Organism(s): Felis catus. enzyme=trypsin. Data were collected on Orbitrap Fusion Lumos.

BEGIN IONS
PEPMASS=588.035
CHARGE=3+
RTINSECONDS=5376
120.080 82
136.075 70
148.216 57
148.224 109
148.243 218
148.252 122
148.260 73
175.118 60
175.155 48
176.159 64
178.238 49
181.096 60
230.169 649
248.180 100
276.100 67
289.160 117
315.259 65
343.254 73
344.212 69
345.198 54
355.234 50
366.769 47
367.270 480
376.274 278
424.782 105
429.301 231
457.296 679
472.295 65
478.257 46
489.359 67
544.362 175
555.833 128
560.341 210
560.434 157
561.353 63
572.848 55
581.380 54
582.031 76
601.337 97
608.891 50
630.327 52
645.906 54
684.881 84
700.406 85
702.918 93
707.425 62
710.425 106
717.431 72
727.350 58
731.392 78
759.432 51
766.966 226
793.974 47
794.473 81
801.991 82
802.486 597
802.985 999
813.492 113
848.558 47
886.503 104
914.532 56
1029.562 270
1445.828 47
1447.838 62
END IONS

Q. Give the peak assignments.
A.
- y1, 376.274
- y2^2, 367.270
- y3, 848.558
- y3^2, 424.782
- y6^2, 581.380
- y7^2, 645.906
- y8^2, 710.425
- b1, 343.254
- b2, 472.295
- b3, 601.337
- b4, 700.406
- b5, 813.492
- b6, 914.532
- b7, 1029.562
- a1, 315.259
- p-18^3, 582.031
- intact tag, 230.169

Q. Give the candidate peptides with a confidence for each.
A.
#1 [TMT6plex]-LEEVLTN[Deamidated]K[TMT6plex]K[TMT6plex] (very high)

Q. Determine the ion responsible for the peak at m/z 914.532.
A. At m/z 914.532: b6, corresponding to the first 6 residues (LEEVLT), charge 1+.

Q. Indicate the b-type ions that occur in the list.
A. b1, b2, b3, b4, b5, b6 and b7.

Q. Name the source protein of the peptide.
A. Glutathione-dependent dehydroascorbate reductase (GSTO1, A0ABI7VZF3), residues 261 to 269.